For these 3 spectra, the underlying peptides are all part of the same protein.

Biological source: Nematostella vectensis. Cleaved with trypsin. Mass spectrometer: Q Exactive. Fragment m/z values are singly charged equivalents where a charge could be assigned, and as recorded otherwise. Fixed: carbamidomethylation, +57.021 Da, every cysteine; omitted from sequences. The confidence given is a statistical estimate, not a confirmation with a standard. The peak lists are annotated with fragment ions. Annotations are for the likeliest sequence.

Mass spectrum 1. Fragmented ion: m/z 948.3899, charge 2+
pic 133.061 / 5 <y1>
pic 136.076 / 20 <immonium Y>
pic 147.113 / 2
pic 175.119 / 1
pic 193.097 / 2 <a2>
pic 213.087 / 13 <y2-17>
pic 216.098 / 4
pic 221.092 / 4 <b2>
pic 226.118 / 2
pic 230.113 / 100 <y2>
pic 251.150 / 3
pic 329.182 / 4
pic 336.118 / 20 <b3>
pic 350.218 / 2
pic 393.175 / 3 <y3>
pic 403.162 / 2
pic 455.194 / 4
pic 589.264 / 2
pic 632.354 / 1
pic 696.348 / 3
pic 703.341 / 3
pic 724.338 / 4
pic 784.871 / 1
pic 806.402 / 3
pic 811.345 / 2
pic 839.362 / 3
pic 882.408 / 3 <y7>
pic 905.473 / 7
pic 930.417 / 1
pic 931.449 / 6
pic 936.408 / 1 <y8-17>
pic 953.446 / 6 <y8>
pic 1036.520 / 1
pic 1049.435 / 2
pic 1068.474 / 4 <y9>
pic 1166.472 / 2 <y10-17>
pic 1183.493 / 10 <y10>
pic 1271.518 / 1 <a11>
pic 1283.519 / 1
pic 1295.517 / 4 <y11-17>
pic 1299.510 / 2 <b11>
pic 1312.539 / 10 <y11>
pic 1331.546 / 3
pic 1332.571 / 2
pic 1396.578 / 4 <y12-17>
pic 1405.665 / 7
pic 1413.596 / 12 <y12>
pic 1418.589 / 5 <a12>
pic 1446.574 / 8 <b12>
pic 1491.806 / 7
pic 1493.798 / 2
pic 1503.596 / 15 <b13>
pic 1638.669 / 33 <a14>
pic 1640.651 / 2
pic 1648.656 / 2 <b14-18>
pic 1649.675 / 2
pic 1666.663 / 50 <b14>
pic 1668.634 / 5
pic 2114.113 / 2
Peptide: YGDFTEDDAREFGYPN, probability 99%

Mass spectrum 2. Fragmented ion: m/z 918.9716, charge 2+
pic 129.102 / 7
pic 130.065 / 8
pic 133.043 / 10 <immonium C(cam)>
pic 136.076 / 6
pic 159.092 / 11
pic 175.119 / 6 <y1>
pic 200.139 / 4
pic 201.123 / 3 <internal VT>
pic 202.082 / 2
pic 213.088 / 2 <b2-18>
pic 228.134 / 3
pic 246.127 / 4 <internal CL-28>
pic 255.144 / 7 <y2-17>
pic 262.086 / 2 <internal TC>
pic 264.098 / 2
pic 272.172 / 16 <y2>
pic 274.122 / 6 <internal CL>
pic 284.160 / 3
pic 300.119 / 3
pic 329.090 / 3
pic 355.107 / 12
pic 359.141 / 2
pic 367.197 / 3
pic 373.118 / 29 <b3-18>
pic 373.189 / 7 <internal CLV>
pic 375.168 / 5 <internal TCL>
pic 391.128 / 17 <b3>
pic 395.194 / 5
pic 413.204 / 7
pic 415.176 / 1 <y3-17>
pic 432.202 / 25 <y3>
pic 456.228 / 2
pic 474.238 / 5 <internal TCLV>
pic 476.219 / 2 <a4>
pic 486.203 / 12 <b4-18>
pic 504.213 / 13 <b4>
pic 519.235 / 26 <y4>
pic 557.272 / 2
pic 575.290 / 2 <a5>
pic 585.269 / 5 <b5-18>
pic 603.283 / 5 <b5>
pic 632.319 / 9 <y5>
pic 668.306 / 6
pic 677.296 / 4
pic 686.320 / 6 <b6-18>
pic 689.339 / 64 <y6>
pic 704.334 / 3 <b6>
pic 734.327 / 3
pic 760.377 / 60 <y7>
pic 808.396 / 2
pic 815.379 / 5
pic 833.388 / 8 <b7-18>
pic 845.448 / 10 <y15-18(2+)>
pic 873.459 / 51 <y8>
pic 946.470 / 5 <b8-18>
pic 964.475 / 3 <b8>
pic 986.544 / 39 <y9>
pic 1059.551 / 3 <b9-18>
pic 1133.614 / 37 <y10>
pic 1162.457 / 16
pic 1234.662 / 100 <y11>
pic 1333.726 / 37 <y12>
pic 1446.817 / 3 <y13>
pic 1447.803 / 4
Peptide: ETCLVTFLLAGISCPR, probability 99%

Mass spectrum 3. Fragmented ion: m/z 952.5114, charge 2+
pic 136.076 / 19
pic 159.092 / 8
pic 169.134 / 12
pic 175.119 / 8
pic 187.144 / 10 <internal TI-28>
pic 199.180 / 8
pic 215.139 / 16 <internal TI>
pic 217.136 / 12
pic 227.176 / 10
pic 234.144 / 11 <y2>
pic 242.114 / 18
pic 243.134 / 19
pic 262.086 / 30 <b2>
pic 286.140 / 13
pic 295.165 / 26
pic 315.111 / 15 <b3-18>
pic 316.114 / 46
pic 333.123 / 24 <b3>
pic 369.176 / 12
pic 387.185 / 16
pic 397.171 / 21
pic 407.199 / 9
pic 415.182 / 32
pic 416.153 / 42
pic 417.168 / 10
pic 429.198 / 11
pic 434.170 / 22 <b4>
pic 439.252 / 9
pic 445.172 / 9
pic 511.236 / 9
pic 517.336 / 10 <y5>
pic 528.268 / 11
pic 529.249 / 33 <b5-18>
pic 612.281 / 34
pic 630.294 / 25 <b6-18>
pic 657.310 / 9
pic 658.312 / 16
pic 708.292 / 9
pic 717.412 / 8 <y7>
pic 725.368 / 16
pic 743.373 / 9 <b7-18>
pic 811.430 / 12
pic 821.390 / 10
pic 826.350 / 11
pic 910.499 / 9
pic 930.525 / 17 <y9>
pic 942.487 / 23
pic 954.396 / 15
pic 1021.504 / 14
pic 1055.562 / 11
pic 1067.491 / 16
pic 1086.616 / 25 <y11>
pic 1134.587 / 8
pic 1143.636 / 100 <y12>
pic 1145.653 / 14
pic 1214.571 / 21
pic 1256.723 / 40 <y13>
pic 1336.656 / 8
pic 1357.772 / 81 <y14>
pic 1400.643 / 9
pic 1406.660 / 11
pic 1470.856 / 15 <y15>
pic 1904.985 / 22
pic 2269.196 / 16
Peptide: TCATITIGGVNVAEALVSK, probability 99%

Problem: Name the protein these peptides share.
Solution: Staphylococcal nuclease domain-containing protein 1 (NEMVEDRAFT_v1g183195, A7RXU0).

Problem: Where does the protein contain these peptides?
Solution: TCATITIGGVNVAEALVSK (428-446), ETCLVTFLLAGISCPR (536-551), YGDFTEDDAREFGYPN (882-897).

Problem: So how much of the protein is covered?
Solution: They account for 51 of the protein's 897 residues (6%).